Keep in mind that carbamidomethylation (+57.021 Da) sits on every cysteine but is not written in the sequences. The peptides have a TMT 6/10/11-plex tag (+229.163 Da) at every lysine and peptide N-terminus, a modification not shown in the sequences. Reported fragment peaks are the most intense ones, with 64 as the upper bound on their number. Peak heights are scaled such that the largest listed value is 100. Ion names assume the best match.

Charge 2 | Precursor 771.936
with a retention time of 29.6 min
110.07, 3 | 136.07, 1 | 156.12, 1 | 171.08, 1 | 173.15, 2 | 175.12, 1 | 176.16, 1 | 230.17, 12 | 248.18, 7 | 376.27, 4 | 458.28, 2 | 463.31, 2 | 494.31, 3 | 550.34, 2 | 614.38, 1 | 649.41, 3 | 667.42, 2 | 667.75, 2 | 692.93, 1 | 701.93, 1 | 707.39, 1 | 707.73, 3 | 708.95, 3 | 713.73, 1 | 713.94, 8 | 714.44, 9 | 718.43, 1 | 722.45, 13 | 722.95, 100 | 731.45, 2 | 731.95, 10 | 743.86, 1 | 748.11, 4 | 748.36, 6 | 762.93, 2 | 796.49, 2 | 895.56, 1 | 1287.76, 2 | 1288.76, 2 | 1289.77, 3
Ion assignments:
- y1, 376.27
- y2, 463.31
- y3, 550.34
- y4, 649.41
- b2, 458.28
- b3, 614.38
- y5-H3PO4, 718.43
- y7-H3PO4^2, 494.31
- b5-H3PO4, 796.49
- b6-H3PO4, 895.56
- prec-H3PO4^2, 722.95
- prec-H2O^2, 762.93
- cleaved tag, 230.17
First choice: IDRLS(ph)VSSK
Reliability: near certain
Other contenders: none
Calculated mass: 1541.8584 Da; Share of listed intensity explained: 59%; Bond coverage: 6 of 8; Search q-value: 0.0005; Protein: Na(+)/H(+) exchange regulatory cofactor NHE-RF (nherf1a, Q7ZVX1); Neutral mass: 1541.857 Da; Order not fixed by the main ion series: I1-D2, L4-S5

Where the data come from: The material is from Danio rerio. Recorded for this sample: material: liver; extract: IMAC phosphopeptide enrichment; tmt mix: wild type and elovl6 knockout livers. Protease: trypsin. The peptide ions were fragmented by HCD; the mass spectrometer was Q Exactive Plus.